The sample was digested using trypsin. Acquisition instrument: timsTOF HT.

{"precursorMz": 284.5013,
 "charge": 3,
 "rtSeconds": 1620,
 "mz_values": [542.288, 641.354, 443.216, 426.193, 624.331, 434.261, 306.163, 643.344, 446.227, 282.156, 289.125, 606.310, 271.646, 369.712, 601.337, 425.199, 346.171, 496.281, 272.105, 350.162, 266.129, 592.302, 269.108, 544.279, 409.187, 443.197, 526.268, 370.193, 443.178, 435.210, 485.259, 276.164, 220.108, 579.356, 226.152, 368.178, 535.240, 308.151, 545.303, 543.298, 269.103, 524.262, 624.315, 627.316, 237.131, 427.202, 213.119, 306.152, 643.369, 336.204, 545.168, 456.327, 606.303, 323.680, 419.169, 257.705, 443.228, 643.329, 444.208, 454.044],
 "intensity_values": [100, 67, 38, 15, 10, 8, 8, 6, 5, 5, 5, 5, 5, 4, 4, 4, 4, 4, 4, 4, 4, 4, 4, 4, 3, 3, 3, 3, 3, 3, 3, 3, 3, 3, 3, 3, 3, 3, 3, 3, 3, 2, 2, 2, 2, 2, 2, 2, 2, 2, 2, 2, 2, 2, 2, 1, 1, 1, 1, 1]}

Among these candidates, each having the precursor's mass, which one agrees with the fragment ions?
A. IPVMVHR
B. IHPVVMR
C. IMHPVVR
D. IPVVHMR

D: IPVVHMR.

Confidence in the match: very strong
What each peak is: int. HM 269.108; y4++ 271.646; y2 306.163; int. VVH 336.204; int. VHM 368.178; y6++ 369.712; y3-NH3 426.193; y3 443.216; y4 542.288; y5-NH3 624.331; y5 641.354